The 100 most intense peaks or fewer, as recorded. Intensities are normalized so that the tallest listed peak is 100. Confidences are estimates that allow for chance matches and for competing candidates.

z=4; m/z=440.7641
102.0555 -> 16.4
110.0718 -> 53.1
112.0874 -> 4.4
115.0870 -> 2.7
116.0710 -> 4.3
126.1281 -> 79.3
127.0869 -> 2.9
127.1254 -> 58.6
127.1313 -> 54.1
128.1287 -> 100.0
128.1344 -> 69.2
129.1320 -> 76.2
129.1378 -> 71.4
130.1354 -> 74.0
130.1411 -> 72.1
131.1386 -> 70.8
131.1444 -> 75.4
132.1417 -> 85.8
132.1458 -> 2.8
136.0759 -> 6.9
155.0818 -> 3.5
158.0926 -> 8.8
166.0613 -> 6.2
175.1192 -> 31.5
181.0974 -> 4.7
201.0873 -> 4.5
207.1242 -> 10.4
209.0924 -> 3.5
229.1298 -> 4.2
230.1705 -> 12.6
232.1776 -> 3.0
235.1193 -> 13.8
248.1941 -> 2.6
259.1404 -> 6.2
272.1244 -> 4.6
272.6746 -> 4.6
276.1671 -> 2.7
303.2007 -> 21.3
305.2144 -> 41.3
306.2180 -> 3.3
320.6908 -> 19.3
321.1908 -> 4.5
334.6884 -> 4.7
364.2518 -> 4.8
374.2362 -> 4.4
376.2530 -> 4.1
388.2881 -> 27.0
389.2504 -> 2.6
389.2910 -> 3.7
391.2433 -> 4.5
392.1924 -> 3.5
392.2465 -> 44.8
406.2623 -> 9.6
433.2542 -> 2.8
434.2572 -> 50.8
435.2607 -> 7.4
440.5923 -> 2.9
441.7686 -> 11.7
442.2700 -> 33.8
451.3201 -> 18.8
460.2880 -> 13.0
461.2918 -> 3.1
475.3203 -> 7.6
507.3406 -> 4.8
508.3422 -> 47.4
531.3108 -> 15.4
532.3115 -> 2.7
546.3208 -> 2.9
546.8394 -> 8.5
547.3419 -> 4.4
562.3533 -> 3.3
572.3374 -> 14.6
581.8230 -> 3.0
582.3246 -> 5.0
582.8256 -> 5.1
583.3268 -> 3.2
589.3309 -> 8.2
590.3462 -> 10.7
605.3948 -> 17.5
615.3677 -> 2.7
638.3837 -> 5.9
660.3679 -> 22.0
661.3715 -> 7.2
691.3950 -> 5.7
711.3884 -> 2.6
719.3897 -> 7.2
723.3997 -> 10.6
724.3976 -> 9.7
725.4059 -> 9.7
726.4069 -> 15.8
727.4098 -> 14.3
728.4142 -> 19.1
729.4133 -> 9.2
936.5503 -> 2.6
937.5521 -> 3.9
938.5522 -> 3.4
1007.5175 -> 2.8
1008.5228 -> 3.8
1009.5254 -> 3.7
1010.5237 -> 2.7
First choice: [+304.2071]-EPHK[+304.2071]AEALTR (99%)
Mods: a TMTpro tag on the N-terminus and a TMTpro tag on K4 | Elemental formula: C65[13C]14H132N18[15N]4O22 | Theoretical neutral mass: 1759.0238 Da | Precursor error: +2.0 ppm | Bonds covered: 9 of 9 | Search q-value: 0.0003 | Precursor neutral mass: 1759.027 Da | Order not shown by the fragments: none
Identified fragments: 175.1192 (y1), 276.1671 (y2), 389.2504 (y3), 460.2880 (y4), 589.3309 (y5), 660.3679 (y6), 546.8394 (y7++), 615.3677 (y8++), 434.2572 (b1), 531.3108 (b2), 334.6884 (b3++), 391.2433 (b5+++), 158.0926 (y1-NH3), 259.1404 (y2-NH3), 406.2623 (a1), 272.1244 (int. AEA), 102.0555 (immonium E), 110.0718 (immonium H), 112.0874 (immonium R-NH3), 305.2144 (intact tag), 126.1281 (tag reporter), 127.1254 (tag reporter), 127.1313 (tag reporter), 128.1287 (tag reporter), 128.1344 (tag reporter), 129.1320 (tag reporter), 129.1378 (tag reporter), 130.1354 (tag reporter), 130.1411 (tag reporter), 131.1386 (tag reporter), 131.1444 (tag reporter), 132.1417 (tag reporter), 132.1458 (tag reporter), 306.2180 (intact tag isotope), 435.2607 (b1 isotope), 461.2918 (y4 isotope), 532.3115 (b2 isotope), 547.3419 (y7++ isotope), 661.3715 (y6 isotope)

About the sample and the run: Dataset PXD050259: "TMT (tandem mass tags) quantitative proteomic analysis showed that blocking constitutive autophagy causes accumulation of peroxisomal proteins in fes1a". Organism: Arabidopsis thaliana. The sample: material: seedlings; medium: MS solid medium. The proteins were cleaved with trypsin. The peptide ions were fragmented by HCD; the mass spectrometer was Q Exactive HF.